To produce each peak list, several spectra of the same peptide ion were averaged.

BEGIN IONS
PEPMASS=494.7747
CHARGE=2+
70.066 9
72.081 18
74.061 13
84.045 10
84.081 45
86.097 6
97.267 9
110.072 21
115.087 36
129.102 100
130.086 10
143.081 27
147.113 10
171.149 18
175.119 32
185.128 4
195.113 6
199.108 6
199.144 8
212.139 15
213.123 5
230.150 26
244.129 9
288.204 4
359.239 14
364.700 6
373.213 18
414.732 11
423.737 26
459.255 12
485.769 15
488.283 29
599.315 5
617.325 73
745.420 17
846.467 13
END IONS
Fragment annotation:
- y1, 175.119
- y2, 288.204
- y3, 359.239
- y4, 488.283
- y5, 617.325
- y6, 745.420
- y6++, 373.213
- y7, 846.467
- y7++, 423.737
- y8++, 459.255
- b2, 143.081
- b3, 244.129
- y5-H2O, 599.315
- y6-NH3++, 364.700
- y7-H2O++, 414.732
- a2, 115.087
- parent-H2O++, 485.769
- internal-AI, 185.128
- internal-TK-H2O, 212.139
- internal-TK, 230.150
- imm. T, 74.061
- imm. E-H2O, 84.045
- imm. K-NH3, 84.081
- imm. L/I, 86.097
Call: AATKEEAIR
Certainty: confident, 99%
Mods: none; Taxon: Escherichia coli

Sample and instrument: Sample origin: Escherichia coli. Tandem mass spectra were obtained by HCD.